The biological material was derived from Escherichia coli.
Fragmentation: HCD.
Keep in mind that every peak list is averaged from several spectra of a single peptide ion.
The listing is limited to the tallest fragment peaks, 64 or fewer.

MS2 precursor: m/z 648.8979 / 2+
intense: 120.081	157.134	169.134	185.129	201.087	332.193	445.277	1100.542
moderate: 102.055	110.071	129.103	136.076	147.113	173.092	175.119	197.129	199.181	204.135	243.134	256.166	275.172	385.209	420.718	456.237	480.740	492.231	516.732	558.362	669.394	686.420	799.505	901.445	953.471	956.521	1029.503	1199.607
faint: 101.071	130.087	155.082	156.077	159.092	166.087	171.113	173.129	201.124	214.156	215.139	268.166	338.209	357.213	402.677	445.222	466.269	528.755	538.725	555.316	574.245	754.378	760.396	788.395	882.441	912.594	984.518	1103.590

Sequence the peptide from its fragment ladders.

Precursor (2+) at m/z 648.8979: neutral mass 1295.781 Da.

y series, read from the C-terminus, starting from water plus a proton (19.018):
y1 147.113: +128.095 = K
y2 204.135: +57.022 = G
y3 275.172: +71.037 = A
y4 332.193: +57.021 = G
y5 445.277: +113.084 = L/I
y6 558.362: +113.085 = L/I
y7 686.420: +128.058 = Q
y8 799.505: +113.085 = L/I
y9 912.594: +113.089 = L/I
Beyond the last y ion, up to the whole peptide (MH+): 384.19 = a gap (residues unknown)

b ions in order from the N-terminus, measured from a proton (1.007):
b2 185.129: +184.122 = possibly A + L/I
b3 256.166: +71.037 = A
b4 385.209: +129.043 = E

What the steps support is <gap 184.122>AELLQLLGAGK; they leave the rest open. L = Leu or Ile.

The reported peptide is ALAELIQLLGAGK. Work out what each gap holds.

184.122 = AL (calculated 184.121)
Peptide mass: 1295.781 Da (calculated).

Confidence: 99%
Interpreted peaks: [(157.134, "a2+"), (185.129, "b2+"), (332.193, "y4+"), (445.277, "y5+"), (256.166, "b3+"), (204.135, "y2+"), (558.362, "y6+"), (129.103, "y1-H2O+"), (686.420, "y7+"), (799.505, "y8+"), (147.113, "y1+"), (385.209, "b4+"), (669.394, "y7-NH3+"), (275.172, "y3+"), (102.055, "imm(E)"), (130.087, "y1-NH3+"), (101.071, "imm(Q)"), (912.594, "y9+"), (357.213, "a4+")]